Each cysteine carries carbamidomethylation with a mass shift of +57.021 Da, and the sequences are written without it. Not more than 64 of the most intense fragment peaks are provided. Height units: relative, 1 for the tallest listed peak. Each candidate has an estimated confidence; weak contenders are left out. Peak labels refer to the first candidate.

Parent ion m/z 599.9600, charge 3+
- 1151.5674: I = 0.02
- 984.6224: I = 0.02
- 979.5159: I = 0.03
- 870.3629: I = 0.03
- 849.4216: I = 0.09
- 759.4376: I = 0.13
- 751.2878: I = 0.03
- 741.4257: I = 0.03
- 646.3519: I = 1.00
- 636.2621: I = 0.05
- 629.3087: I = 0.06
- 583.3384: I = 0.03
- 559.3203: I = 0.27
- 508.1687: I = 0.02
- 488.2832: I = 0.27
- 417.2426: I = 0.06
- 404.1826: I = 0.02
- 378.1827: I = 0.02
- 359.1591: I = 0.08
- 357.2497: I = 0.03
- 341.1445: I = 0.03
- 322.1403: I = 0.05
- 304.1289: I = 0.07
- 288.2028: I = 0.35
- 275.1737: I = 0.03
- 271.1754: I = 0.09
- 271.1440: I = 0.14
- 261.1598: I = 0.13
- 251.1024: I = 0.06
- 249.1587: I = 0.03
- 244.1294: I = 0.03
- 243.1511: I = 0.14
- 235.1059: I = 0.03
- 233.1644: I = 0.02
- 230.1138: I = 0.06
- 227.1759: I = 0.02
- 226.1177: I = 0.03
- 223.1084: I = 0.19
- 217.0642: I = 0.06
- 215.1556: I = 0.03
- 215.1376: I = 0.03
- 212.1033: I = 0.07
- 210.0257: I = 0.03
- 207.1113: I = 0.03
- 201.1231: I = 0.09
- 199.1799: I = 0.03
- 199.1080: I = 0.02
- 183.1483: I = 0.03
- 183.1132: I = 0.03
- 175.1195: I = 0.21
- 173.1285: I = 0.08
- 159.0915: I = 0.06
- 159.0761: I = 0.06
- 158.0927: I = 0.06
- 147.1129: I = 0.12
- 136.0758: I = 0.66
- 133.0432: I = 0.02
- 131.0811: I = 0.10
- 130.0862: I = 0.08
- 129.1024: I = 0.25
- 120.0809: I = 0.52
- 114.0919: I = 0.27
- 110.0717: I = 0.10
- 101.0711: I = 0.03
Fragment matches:
y(1)	175.12
y(2)	288.20
y(3)	417.24
y(4)	488.28
y(5)	559.32
y(6)	646.35
y(7)	759.44
y(9)	979.52
y(1)-NH3	158.09
y(2)-NH3	271.18
y(7)-H2O	741.43
SA-CO internal	131.08
SA internal	159.08
IS-CO internal	173.13
IS-H2O internal	183.11
IS internal	201.12
SAA-H2O internal	212.10
SAA internal	230.11
DK internal	244.13
DKD internal	359.16
imm. F	120.08
imm. Y	136.08
Candidates:
1. (carb)-VFDKDGNGYISAAELR (confidence 0.90)
Modified residues: carbamylation on the N-terminus
Calculated mass: 1796.8693 Da
Mass error: -6.2 ppm
Backbone bonds with an ion: 8 of 15
Precursor neutral mass: 1796.858 Da

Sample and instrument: The sample was prepared from Homo sapiens. The digest was prepared with trypsin. Which fragmentation method? HCD.